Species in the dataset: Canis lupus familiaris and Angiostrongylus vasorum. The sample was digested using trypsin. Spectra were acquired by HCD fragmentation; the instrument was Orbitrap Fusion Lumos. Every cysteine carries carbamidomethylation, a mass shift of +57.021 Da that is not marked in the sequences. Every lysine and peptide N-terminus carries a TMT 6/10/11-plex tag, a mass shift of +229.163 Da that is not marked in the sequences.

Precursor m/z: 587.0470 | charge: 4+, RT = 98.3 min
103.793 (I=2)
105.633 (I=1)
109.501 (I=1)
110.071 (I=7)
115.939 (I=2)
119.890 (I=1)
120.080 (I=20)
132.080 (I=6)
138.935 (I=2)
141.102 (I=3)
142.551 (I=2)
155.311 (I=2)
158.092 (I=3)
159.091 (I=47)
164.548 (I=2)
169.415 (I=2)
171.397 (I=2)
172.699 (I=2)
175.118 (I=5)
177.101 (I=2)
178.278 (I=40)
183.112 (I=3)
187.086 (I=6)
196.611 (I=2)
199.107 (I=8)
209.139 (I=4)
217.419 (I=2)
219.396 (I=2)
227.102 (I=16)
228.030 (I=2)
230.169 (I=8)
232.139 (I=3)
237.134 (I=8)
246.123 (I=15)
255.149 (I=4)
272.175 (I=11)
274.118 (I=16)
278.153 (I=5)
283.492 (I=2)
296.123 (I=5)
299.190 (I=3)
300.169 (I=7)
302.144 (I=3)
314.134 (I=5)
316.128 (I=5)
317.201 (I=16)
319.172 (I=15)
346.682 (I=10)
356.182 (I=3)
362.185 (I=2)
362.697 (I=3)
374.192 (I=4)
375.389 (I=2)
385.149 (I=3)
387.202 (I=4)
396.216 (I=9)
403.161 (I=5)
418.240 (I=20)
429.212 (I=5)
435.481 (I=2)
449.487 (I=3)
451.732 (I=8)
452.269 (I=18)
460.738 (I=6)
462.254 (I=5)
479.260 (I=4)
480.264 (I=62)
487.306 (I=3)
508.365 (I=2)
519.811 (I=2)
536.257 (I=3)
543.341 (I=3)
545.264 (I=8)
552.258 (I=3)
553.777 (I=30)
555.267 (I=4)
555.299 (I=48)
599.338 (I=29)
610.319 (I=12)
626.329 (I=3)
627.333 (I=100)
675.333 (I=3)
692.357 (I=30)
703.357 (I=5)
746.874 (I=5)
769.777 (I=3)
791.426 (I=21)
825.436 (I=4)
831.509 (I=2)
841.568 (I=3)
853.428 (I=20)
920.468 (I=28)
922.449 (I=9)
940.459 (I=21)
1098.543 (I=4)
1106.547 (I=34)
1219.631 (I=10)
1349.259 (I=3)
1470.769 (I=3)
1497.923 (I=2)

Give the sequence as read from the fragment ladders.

A neutral mass of 2344.159 Da follows from the precursor at m/z 587.0470 with charge 4+.

Here is the y series, read from the C-terminus and starting from water plus a proton (19.018):
y1 175.118: +156.100 = R
y2 232.139: +57.021 = G
y3 319.172: +87.033 = S
y4 418.240: +99.068 = V
y5 555.299: +137.059 = H
y6 692.357: +137.058 = H
y7 791.426: +99.069 = V
y8 920.468: +129.042 = E
y9 1106.547: +186.079 = W
y10 1219.631: +113.084 = L/I
Gap from the last y ion to MH+: 1125.54 = a gap of unknown composition

b ladder, starting at 1.007 for a proton, read from the N-terminus:
b1 317.201: +316.194 = S with the terminal +229.16
b2 480.264: +163.063 = Y
b3 627.333: +147.069 = F
b5 853.428: +226.095 = a gap that may be E + P (this step gives no order)
b6 940.459: +87.031 = S

Given the precursor mass, the b ion at 940.459 and the y ion at 1219.631 break bonds that are 186.08 apart: W

Together the steps give SYF<226.095>SWLWEVHHVSGR, with each open stretch written as its mass. Read L as L or I.

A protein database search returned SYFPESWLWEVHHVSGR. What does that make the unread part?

226.095 = PE (calculated 226.095)
The whole peptide comes to 2344.159 Da, against 2344.159 measured.

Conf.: near certain
Fragment matches: b3 627.333 | b2 480.264 | y5 555.299 | imm. W 159.091 | y9 1106.547 | y6 692.357 | y9(2+) 553.777 | a3 599.338 | y8 920.468 | y7 791.426 | b6 940.459 | imm. F 120.080 | y4 418.240 | b5 853.428 | a2 452.269 | internal-PE 227.102 | internal-SW 274.118 | b1 317.201 | y3 319.172 | internal-SW-CO 246.123 | y10(2+) 610.319 | internal-WL-CO 272.175 | y6(2+) 346.682 | y10 1219.631 | y7(2+) 396.216 | b6-H2O 922.449 | internal-PE-CO 199.107 | y9-NH3(2+) 545.264 | whole tag 230.169 | y8-H2O(2+) 451.732 | internal-VH 237.134 | imm. H 110.071 | internal-WL 300.169 | y8(2+) 460.738 | y11(2+) 703.357 | y5(2+) 278.153 | y12(2+) 746.874 | y1 175.118 | internal-PES 314.134 | internal-ESW 403.161 | internal-WE 316.128 | b2-H2O 462.254 | internal-PES-H2O 296.123 | internal-LWE 429.212 | internal-VH-CO 209.139 | internal-VHH 374.192 | internal-SWL 387.202 | a5 825.436 | internal-WEVH 552.258 | internal-ESW-H2O 385.149 | y3-NH3 302.144 | y1-NH3 158.092 | y6-NH3 675.333 | y2 232.139